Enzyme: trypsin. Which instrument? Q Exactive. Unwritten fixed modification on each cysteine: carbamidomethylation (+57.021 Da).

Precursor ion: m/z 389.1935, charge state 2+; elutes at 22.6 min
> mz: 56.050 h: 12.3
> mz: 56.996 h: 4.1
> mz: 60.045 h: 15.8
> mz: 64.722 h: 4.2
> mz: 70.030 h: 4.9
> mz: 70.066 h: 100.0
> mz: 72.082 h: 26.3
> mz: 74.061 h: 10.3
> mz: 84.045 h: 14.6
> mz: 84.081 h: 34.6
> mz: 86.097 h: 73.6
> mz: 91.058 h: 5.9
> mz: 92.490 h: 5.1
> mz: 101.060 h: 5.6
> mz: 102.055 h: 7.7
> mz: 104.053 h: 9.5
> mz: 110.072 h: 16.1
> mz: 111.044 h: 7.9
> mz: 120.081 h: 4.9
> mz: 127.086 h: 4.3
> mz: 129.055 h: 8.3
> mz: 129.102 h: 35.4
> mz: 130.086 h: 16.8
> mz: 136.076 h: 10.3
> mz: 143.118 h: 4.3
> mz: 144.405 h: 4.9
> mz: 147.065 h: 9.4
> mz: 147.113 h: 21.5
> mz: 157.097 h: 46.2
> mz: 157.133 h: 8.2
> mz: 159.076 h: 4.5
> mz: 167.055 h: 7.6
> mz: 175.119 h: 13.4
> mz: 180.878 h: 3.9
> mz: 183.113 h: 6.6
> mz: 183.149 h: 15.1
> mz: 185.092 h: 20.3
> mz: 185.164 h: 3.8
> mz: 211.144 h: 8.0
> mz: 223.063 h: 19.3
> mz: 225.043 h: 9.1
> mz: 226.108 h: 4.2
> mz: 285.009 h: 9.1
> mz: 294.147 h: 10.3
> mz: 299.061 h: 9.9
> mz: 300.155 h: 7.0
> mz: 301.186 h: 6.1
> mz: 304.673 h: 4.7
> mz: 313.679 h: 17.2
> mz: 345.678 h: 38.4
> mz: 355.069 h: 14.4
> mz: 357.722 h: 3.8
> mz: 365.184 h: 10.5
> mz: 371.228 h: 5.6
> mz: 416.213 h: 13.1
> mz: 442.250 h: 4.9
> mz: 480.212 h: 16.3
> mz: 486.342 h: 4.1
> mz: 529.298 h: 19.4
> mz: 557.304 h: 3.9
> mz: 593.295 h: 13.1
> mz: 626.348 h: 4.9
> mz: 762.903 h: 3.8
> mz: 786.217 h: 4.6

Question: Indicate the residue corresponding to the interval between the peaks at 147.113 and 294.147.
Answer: Between the peaks lies a gap of 147.034, matching methionine (M) with oxidation, for which the residue mass is 147.035.

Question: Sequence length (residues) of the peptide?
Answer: Peptide length = 7 residues.

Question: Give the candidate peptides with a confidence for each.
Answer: SPLDAM[Oxidation]K
Est. probability: 0.99

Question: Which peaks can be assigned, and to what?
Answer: 60.05 [a1]; 70.07 [P immonium]; 84.08 [K-NH3 immonium]; 86.10 [L/I immonium]; 104.05 [M immonium]; 129.10 [y1-H2O]; 130.09 [y1-NH3]; 147.11 [y1]; 157.10 [a2]; 183.15 [internal-PL-CO]; 185.09 [b2]; 211.14 [internal-PL]; 294.15 [y2]; 300.16 [internal-LDA]; 301.19 [y3-CH4SO]; 313.68 [y6-CH4SO(2+)]; 345.68 [y6(2+)]; 365.18 [y3]; 416.21 [y4-CH4SO]; 480.21 [y4]; 529.30 [y5-CH4SO]; 593.30 [y5]; 626.35 [y6-CH4SO]

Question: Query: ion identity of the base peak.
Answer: The peak at m/z 70.066 is assigned to P immonium, which represents the immonium ion of proline.

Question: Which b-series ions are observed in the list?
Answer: b2.

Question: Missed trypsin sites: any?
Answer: Count: 0.